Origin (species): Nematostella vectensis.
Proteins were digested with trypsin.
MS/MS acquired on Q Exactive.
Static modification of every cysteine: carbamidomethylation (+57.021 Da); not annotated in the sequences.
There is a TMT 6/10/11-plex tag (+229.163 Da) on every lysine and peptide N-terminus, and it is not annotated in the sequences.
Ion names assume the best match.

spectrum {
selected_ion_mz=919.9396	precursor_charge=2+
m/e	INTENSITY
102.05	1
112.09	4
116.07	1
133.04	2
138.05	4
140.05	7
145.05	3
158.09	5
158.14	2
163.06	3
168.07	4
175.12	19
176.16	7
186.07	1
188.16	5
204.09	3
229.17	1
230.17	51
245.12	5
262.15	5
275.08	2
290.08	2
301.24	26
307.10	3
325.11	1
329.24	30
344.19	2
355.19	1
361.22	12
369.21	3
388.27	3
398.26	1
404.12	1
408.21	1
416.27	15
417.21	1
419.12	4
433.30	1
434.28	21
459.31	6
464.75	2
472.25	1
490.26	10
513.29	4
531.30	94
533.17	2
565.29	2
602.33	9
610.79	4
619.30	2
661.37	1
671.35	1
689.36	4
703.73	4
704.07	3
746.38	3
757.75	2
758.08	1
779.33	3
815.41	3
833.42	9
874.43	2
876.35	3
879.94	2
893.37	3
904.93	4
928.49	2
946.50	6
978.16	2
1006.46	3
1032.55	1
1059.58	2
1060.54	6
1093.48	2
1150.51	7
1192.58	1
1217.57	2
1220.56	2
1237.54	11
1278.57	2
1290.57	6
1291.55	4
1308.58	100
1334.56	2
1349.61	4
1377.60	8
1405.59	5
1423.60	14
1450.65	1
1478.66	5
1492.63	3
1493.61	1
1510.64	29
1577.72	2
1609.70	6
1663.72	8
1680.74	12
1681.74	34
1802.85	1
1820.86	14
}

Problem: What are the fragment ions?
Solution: y1 +R at 175.12, y2 +S at 262.15, y3 +V at 361.22, y4 +E at 490.26, y5 +E at 619.30, y6 +C at 779.33, y7 +N at 893.37, y8 +L at 1006.46, y9 +S at 1093.48, y10 +G at 1150.51, y11 +S at 1237.54, y12 +A at 1308.58, y13 +D at 1423.60, y14 +S at 1510.64, b1 +V at 329.24, b2 +S at 416.27, b3 +D at 531.30, b4 +A at 602.33, b5 +S at 689.36, b6 +G at 746.38, b7 +S at 833.42, b8 +L at 946.50, b9 +N at 1060.54, b10 +C at 1220.56, b11 +E at 1349.61, b12 +E at 1478.66, b13 +V at 1577.72, y1-NH3 at 158.09, y2-NH3 at 245.12, y3-NH3 at 344.19, y4-H2O at 472.25, y7-NH3 at 876.35, y12-H2O at 1290.57, y12-NH3 at 1291.55, y13-H2O at 1405.59, y14-H2O at 1492.63, y14-NH3 at 1493.61, b2-H2O at 398.26, b3-H2O at 513.29, b5-H2O at 671.35, b7-H2O at 815.41, b8-H2O at 928.49, a1 at 301.24, a2 at 388.27, a5 at 661.37, a9 at 1032.55, a10 at 1192.58, a12 at 1450.65, int NC at 275.08, int CE at 290.08, int NCE at 404.12, int CEE at 419.12, int NCEE at 533.17, imm(E) at 102.05, imm(R-NH3) at 112.09, imm(C(cam)) at 133.04, cleaved tag at 230.17

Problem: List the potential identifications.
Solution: VSDASGSLNCEEVSR (firm, 99%)

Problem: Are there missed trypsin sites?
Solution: The peptide contains none.

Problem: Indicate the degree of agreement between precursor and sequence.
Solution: The m/z should be 919.9412 in theory, so the error is -1.8 ppm.

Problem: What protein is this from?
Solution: Gelsolin-like domain-containing protein (NEMVEDRAFT_v1g98476, A7RZ88), residues 261 to 275.